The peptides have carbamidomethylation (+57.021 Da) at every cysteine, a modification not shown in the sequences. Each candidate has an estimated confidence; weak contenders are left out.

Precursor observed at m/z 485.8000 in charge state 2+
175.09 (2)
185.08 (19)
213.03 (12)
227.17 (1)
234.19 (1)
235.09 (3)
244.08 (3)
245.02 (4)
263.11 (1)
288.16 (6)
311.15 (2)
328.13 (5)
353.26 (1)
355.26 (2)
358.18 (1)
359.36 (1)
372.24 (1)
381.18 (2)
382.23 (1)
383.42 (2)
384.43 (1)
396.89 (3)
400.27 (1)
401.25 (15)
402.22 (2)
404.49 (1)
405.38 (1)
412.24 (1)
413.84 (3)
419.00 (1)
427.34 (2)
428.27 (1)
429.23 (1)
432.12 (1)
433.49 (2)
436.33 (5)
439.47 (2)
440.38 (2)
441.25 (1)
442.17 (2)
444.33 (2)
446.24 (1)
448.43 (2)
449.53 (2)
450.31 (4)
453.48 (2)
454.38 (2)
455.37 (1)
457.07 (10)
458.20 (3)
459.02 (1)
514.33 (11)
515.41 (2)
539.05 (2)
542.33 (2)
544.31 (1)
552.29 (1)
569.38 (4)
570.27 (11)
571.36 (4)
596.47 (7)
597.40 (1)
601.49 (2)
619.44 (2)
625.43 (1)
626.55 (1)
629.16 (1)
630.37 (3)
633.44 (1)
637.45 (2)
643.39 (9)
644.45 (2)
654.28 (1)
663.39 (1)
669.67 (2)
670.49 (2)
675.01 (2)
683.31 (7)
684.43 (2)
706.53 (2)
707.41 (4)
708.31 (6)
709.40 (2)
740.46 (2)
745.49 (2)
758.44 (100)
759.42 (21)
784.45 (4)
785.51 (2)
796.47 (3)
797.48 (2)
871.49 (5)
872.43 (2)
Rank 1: VIDEIILR (99%)
Mods: none | Precursor error: -0.4 ppm | Backbone bonds with an ion: 7 of 7 | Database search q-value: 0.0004 | Organism: Mesomycoplasma hyopneumoniae | Termini: one end was not made by the enzyme | Stretches of unproven order: none
Matched peaks:
ion	m/z
y6	758.44
y6 13C	759.42
a2	185.08
y3	401.25
b2	213.03
b5	570.27
y4	514.33
b4	457.07
y5	643.39
b6	683.31
y2	288.16
y7(2+)	436.33
y7	871.49
b3	328.13
b5 13C	571.36
b7	796.47
b4 13C	458.20
y1	175.09
y5 13C	644.45
y4 13C	515.41
b6 13C	684.43
y3 13C	402.22
b7 13C	797.48
y7 13C	872.43

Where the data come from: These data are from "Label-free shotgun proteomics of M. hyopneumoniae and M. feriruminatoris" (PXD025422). Species in the dataset: Mesomycoplasma hyopneumoniae 232 and Mycoplasma feriruminatoris. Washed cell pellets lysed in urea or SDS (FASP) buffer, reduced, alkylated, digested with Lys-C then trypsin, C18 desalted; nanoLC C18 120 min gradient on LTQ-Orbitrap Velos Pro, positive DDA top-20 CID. Digestion of the proteins employed trypsin. Acquisition details: instrument LTQ Orbitrap Velos, fragmentation CID. Expect fragment mass errors of up to 0.5 m/z.